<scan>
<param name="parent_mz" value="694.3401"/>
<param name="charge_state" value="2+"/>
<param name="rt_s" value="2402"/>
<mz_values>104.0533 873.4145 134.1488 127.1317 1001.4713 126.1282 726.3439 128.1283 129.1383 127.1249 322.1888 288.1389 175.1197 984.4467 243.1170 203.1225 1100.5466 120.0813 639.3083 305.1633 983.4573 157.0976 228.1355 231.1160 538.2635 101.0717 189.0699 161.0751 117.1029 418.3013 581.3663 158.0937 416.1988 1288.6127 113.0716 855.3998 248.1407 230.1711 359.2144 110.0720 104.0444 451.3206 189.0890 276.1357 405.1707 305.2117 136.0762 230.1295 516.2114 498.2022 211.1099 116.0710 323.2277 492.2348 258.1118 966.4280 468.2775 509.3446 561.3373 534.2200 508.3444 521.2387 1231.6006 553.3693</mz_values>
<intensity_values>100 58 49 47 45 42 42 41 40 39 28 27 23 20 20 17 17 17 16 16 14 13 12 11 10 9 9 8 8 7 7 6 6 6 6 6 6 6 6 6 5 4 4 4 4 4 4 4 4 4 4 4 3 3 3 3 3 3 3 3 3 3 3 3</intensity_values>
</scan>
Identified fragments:
ion	m/z
immonium Q	101.0717
immonium M	104.0533
immonium F	120.0813
b2	157.0976
y1-NH3	158.0937
GM-CO internal	161.0751
y1	175.1197
GM internal	189.0699
ST internal	189.0890
MV-CO internal	203.1225
VQ internal	228.1355
MV internal	231.1160
QF-CO internal	248.1407
QF internal	276.1357
b3	288.1389
y2-NH3	305.1633
y2	322.1888
GMVQ internal	416.1988
y8-H2O++	492.2348
y4-NH3	521.2387
y4	538.2635
y5	639.3083
y6	726.3439
y7-H2O	855.3998
y7	873.4145
y8-H2O	983.4573
y8-NH3	984.4467
y8	1001.4713
y9	1100.5466
y11	1288.6127
Proposed sequence: VGMVQFSTSEFR
Confidence in the match: very high
Not ruled out: none in contention
Molecular formula: C61H94N16O19S; Monoisotopic mass: 1386.6602 Da; Matched intensity: 59%; Bonds covered: 10 of 11; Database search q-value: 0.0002; Precursor neutral mass: 1386.666 Da; Order not shown by the fragments: S9-E10

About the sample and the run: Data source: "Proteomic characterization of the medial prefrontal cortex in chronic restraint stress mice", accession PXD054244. The sample was prepared from Mus musculus. The sample: material: medial prefrontal cortex. Protease used: trypsin. Instrument | Orbitrap Fusion Lumos.